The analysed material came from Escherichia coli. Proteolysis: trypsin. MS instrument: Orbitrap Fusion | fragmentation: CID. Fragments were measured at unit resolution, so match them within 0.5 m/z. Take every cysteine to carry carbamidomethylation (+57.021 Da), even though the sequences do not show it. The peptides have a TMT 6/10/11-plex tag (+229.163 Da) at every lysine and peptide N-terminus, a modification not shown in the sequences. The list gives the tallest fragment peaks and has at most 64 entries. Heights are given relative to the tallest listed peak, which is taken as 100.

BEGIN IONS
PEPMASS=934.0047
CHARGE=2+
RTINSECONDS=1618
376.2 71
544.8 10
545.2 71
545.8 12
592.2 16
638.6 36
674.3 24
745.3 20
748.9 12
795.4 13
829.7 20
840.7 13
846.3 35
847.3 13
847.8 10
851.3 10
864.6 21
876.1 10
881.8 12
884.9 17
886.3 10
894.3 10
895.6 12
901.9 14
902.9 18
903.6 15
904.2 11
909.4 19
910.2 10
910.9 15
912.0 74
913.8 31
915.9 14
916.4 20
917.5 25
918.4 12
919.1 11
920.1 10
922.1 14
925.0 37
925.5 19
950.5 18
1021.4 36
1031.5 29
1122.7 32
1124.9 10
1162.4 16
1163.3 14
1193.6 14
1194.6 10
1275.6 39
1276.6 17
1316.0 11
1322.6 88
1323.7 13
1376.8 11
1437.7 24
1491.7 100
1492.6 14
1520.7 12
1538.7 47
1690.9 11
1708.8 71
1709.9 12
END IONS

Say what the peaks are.
376.2 is y_1 +K, 592.2 is y_3 +TD, 950.5 is y_6 +NML, 1021.4 is y_7 +A, 1122.7 is y_8 +T, 1193.6 is y_9 +A, 1322.6 is y_10 +E, 1437.7 is y_11 +D, 1538.7 is y_12 +T, 545.2 is b_3 +VTD, 674.3 is b_4 +E, 745.3 is b_5 +A, 846.3 is b_6 +T, 917.5 is b_7 +A, 1031.5 is b_8 +N, 1162.4 is b_9 +M, 1275.6 is b_10 +L, 1376.8 is b_11 +T, 1491.7 is b_12 +D, 1520.7 is y_12-H2O, 925.0 is precursor-H2O²⁺, 847.3 is b_6+i, 918.4 is b_7+i, 1163.3 is b_9+i, 1194.6 is y_9+i, 1276.6 is b_10+i, 1323.7 is y_10+i, 1492.6 is b_12+i

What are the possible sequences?
VTDEATANMLTDK [secure]

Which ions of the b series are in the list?
b3, b4, b5, b6, b7, b8, b9, b10, b11 and b12.

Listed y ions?
y1, y3, y6, y7, y8, y9, y10, y11 and y12.

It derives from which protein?
tRNA-modifying protein YgfZ (ygfZ, Q8XD41), residues 164 to 176.

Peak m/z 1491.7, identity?
The signal at m/z 1491.7 is annotated b_12: the first 12 residues (VTDEATANMLTD), charge 1+.